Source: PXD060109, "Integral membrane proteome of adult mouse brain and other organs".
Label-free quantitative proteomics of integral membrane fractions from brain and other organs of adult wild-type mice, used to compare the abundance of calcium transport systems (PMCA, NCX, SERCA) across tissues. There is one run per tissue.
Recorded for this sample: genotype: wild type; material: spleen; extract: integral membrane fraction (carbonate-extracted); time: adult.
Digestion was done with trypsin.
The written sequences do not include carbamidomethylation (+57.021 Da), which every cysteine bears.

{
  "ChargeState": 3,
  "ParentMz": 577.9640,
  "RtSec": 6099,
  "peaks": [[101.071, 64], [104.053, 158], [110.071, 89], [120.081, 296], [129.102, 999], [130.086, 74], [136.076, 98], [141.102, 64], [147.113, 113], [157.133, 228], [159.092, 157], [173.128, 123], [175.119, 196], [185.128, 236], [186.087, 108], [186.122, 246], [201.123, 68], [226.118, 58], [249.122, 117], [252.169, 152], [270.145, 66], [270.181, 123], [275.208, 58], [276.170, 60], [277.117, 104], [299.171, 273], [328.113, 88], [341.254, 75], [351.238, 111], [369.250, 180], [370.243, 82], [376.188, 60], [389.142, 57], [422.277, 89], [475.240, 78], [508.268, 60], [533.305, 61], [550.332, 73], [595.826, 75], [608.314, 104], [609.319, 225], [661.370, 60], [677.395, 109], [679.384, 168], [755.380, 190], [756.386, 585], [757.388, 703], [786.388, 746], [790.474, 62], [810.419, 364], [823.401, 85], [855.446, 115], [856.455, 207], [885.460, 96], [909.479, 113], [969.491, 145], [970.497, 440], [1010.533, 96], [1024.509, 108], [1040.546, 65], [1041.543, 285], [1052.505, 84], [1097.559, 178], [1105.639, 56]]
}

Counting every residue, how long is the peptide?
14 residues.

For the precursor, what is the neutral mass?
The value is 1730.870 Da, the product of (m/z − 1.00728) and 3.

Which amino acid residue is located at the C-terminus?
K, lysine.

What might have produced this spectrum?
MKEFVSTVMEQFKK (confidence 0.99)

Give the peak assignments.
101.071 [imm Q] | 104.053 [imm M] | 120.081 [imm F] | 129.102 [y1-H2O] | 130.086 [y1-NH3] | 147.113 [y1] | 275.208 [y2] | 422.277 [y3] | 533.305 [y4-NH3] | 550.332 [y4] | 661.370 [y5-H2O] | 679.384 [y5] | 810.419 [y6] | 823.401 [b7] | 909.479 [y7] | 1010.533 [y8] | 1097.559 [y9]

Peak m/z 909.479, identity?
Identity of m/z 909.479: y7 - the last 7 residues (VMEQFKK), charge 1+.

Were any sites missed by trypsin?
After K2 and K13; 2 in total.

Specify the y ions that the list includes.
y1, y2, y3, y4, y5, y6, y7, y8 and y9.